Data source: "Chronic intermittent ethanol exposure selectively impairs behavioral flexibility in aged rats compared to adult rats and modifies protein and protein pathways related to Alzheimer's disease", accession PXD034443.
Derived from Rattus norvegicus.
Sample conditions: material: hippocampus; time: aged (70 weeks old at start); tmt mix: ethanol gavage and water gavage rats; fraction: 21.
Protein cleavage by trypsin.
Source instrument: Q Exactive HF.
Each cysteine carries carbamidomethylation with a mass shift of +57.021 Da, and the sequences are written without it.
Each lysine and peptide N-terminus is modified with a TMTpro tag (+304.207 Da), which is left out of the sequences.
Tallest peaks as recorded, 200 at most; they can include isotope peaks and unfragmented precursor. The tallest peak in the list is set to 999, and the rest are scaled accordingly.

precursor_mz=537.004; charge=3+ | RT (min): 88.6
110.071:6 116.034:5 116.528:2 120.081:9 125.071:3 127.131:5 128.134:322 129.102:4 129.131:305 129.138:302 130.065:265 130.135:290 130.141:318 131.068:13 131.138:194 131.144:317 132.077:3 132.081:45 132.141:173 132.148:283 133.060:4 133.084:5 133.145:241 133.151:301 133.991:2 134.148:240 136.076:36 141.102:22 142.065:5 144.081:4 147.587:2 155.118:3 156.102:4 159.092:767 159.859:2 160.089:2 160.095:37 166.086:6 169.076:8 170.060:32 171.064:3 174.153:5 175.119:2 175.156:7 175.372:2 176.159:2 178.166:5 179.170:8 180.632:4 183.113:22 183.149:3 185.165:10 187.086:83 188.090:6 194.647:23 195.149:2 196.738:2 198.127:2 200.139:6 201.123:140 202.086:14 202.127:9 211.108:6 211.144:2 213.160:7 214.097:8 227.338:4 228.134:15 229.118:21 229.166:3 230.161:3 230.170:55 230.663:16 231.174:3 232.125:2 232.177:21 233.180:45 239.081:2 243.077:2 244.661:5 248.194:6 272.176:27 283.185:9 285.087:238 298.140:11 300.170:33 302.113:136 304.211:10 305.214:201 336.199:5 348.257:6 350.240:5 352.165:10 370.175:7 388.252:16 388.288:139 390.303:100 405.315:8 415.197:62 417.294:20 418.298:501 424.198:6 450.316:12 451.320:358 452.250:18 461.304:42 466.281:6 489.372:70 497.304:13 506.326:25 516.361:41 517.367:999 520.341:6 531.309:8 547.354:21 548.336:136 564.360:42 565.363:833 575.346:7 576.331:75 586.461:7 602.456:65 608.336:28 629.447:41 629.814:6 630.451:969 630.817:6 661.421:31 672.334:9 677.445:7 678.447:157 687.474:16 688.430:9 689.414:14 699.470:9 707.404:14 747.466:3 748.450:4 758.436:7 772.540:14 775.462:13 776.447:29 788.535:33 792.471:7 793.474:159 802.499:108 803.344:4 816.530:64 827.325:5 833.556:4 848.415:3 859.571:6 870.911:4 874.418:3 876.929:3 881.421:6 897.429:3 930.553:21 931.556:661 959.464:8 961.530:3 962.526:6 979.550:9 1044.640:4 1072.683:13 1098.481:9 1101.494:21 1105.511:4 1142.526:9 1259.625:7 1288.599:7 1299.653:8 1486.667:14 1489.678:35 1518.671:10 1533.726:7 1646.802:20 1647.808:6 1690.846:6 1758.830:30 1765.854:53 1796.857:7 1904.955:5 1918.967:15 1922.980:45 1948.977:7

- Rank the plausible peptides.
  LVLWDINK (99%)

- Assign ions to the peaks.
  517.367: b2, 630.451: b3, 565.363: y2, 159.092: imm(W), 931.556: b5, 418.298: b1, 451.320: y1, 128.134: tag reporter, 130.141: tag reporter, 131.144: tag reporter, 129.131: tag reporter, 129.138: tag reporter, 133.151: tag reporter, 130.135: tag reporter, 132.148: tag reporter, 133.145: tag reporter, 134.148: tag reporter, 305.214: tag ion, 131.138: tag reporter, 132.141: tag reporter, 793.474: y4, 678.447: y3, 201.123: int(DI-CO), 548.336: y2-NH3, 302.113: int(WD), 390.303: a1, 489.372: a2, 602.456: a3, 816.530: b4, 415.197: int(LWD), 160.095: imm(W) 13C, 300.170: int(LW), 788.535: a4, 661.421: y3-NH3, 776.447: y4-NH3, 272.176: int(LW-CO), 229.118: int(DI), 547.354: y2-H2O, 228.134: int(IN), 775.462: y4-H2O, 185.165: int(VL-CO), 979.550: y5, 283.185: y2^2, 202.127: int(DI-CO) 13C, 213.160: int(VL), 962.526: y5-NH3, 200.139: int(IN-CO), 127.131: tag reporter, 1044.640: b6

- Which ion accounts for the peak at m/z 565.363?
  m/z 565.363 = y2; the last 2 residues (NK), charge 1+.

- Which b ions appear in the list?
  b1, b2, b3, b4, b5 and b6.

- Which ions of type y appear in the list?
  y1, y2, y3, y4 and y5.